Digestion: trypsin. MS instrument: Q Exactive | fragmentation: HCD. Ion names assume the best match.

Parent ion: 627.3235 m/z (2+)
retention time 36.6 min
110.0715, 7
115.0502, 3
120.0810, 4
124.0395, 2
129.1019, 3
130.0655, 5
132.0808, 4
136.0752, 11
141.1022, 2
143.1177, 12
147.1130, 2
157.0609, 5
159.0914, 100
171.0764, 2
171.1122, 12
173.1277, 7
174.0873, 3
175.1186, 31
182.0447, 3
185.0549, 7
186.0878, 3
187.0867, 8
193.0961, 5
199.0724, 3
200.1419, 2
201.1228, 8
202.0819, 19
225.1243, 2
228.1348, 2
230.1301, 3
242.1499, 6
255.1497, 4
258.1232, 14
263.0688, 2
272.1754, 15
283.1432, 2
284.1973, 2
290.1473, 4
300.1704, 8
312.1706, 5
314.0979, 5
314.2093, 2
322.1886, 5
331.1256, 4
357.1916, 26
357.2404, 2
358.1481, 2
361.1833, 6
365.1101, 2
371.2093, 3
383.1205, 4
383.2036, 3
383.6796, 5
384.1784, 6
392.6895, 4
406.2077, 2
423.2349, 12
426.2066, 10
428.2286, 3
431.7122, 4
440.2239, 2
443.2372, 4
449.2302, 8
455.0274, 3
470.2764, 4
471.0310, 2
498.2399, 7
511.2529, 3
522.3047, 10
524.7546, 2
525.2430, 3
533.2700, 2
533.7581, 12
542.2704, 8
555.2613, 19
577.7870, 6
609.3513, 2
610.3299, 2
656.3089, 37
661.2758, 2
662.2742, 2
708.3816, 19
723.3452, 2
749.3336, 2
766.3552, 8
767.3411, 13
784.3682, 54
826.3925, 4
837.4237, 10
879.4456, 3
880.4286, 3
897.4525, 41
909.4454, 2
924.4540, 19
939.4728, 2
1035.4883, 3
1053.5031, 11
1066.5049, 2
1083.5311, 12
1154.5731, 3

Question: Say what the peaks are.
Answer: 175.12 -> y1 +R | 290.15 -> y2 +D | 361.18 -> y3 +A | 498.24 -> y4 +H | 555.26 -> y5 +G | 656.31 -> y6 +T | 784.37 -> y7 +Q | 392.69 -> y7^2+ | 897.45 -> y8 +L | 449.23 -> y8^2+ | 1083.53 -> y9 +W | 542.27 -> y9^2+ | 1154.57 -> y10 +A | 577.79 -> y10^2+ | 171.11 -> b2 +VA | 357.19 -> b3 +W | 470.28 -> b4 +L | 766.36 -> y7-H2O | 767.34 -> y7-NH3 | 383.68 -> y7-H2O^2+ | 384.18 -> y7-NH3^2+ | 879.45 -> y8-H2O | 880.43 -> y8-NH3 | 440.22 -> y8-H2O^2+ | 1066.50 -> y9-NH3 | 533.27 -> y9-H2O^2+ | 533.76 -> y9-NH3^2+ | 143.12 -> a2 | 230.13 -> int AW-CO | 242.15 -> int LQ | 258.12 -> int AW | 272.18 -> int WL-CO | 300.17 -> int WL | 371.21 -> int AWL | 428.23 -> int WLQ | 110.07 -> imm H | 159.09 -> imm W

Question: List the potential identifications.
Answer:
1) VAWLQTGHADR - 99%

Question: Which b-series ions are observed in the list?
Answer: b2, b3 and b4.